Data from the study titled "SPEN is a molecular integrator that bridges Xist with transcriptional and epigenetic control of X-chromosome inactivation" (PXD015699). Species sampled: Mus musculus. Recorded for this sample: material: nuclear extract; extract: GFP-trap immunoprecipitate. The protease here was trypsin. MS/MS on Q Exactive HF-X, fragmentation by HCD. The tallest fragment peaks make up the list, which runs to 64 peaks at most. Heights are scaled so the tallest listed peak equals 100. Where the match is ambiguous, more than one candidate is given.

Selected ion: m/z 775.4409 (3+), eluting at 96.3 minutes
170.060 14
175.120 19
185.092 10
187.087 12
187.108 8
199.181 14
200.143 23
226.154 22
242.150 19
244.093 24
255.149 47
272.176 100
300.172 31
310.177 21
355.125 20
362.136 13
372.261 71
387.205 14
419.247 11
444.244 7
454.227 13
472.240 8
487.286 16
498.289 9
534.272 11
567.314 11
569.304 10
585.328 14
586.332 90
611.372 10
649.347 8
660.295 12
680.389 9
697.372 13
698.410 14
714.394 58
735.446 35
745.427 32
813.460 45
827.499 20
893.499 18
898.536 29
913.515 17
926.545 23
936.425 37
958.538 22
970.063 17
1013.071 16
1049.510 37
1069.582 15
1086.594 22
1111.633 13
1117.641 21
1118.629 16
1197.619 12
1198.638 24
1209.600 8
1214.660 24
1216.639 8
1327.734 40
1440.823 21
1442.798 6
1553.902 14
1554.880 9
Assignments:
a2+: 272.176
y3+: 372.261
y11+: 1327.734
b2+: 300.172
y10+: 1214.660
y9+: 1086.594
y8+: 958.538
y12+: 1440.823
y7+: 827.499
y18++: 1013.071
y4+: 487.286
y9-NH3+: 1069.582
y13+: 1553.902
b3+: 387.205
y10-NH3+: 1197.619
int PSSILL: 611.372
int PSSIL: 498.289
Possible identities:
1) WLSPSSILLLQQMLQVDPKK (0.99)
Calculated monoisotopic mass: 2323.2974 Da | Precursor mass error: +1.5 ppm | Residues whose order the peaks leave open: W1-L2, P4-I7, L14-V16, P18-K20